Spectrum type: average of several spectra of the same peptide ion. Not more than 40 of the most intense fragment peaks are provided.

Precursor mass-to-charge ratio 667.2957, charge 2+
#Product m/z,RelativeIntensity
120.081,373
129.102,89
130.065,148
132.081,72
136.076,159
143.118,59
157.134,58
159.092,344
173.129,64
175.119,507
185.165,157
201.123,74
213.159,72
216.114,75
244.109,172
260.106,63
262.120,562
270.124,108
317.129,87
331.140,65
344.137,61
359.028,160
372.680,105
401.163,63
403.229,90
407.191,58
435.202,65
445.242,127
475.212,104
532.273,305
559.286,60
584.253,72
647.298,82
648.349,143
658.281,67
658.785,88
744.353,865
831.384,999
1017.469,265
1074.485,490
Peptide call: AGMGWSPDELDR
Estimated probability: 0.99
Formula: C56H84N16O20S
Calculated mass: 1332.5769 Da
Matched intensity: 61%
Taxon: Escherichia coli
Order not shown by the fragments: A1-M3, L10-D11
Fragment annotation: 175.119: y1; 403.229: y3; 532.273: y4; 647.298: y5; 744.353: y6; 372.680: y6^2+; 831.384: y7; 1017.469: y8; 1074.485: y9; 260.106: b3; 317.129: b4; 407.191: y7-H2O^2+; 658.785: parent-NH3^2+; 216.114: GW-CO internal; 244.109: GW internal; 331.140: GWS internal; 159.092: imm W

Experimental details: Sample species: Escherichia coli. Fragmentation | HCD.